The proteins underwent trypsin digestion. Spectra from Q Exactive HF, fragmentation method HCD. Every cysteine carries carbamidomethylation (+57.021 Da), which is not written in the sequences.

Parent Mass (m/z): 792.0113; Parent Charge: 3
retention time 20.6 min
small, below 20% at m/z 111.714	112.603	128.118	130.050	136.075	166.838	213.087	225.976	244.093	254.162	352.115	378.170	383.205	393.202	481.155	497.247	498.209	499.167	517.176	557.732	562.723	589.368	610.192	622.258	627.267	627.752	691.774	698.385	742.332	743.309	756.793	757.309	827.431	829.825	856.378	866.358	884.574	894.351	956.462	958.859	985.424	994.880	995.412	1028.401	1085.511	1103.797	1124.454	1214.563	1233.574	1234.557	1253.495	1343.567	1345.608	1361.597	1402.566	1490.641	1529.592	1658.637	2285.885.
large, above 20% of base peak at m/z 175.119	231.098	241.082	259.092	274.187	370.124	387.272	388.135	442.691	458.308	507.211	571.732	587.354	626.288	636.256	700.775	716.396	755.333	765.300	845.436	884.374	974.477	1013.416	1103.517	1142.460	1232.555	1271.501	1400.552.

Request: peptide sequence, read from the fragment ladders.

The neutral mass of the precursor (m/z 792.0113, 3+) is 2373.012 Da.

y-ion series, C-terminus onward, starting at 19.018 (water plus a proton):
y1 175.119: +156.101 = R
y2 274.187: +99.068 = V
y3 387.272: +113.085 = L/I
y4 458.308: +71.036 = A
y5 587.354: +129.046 = E
y6 716.396: +129.042 = E
y7 845.436: +129.040 = E
y8 974.477: +129.041 = E
y9 1103.517: +129.040 = E
y10 1232.555: +129.038 = E
y11 1361.597: +129.042 = E
y12 1490.641: +129.044 = E
Delta mass, final y ion to intact peptide (MH+): 883.38 = an open gap

Here is the b series, read from the N-terminus and starting from a proton (1.007):
b2 254.162: +253.155 = a gap consistent with P + R
b3 383.205: +129.043 = E
b ion 497.247: +114.042 = tentatively N, or G + G
b ion 626.288: +129.041 = E
b ion 755.333: +129.045 = E
b ion 884.374: +129.041 = E
b ion 1013.416: +129.042 = E
b ion 1142.460: +129.044 = E
b ion 1271.501: +129.041 = E
b ion 1400.552: +129.051 = E
b ion 1529.592: +129.040 = E
b ion 1658.637: +129.045 = E

Partial sequence: [253.155]E[114.042]EEEEEEEEEEEALVR. Mass does not tell L from I, so L stands for either.

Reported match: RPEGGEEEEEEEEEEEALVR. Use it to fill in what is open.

The gap of 253.155 is RP, calculated 253.154.
The gap of 114.042 is GG, calculated 114.043.
Whole peptide: calculated 2373.009 Da, measured 2373.012.

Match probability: 99%
Fragment ions: y1 175.119, int EE-CO 231.098, int EE-H2O 241.082, int EGG 244.093, b2 254.162, int EE 259.092, y2 274.187, int EEE-H2O 370.124, b7^2 378.170, b3 383.205, y3 387.272, int EEE 388.135, b8^2 442.691, y4 458.308, b5 497.247, b9-H2O^2 498.209, b9^2 507.211, int EEEE 517.176, b10-H2O^2 562.723, b10^2 571.732, y5 587.354, b6 626.288, b11^2 636.256, b12-H2O^2 691.774, y6-H2O 698.385, b12^2 700.775, y6 716.396, b7 755.333, b13-NH3^2 756.793, b13^2 765.300, y7-H2O 827.431, b14^2 829.825, y7 845.436, a8 856.378, b8-H2O 866.358, b8 884.374, b15^2 894.351, y8-H2O 956.462, b16^2 958.859, y8 974.477, a9 985.424, b9-H2O 995.412, b9 1013.416, y9-H2O 1085.511, y9 1103.517, b10-H2O 1124.454, b10 1142.460, y10-H2O 1214.563, y10 1232.555, b11-H2O 1253.495, b11 1271.501, y11 1361.597, b12 1400.552, y12 1490.641, b13 1529.592, b14 1658.637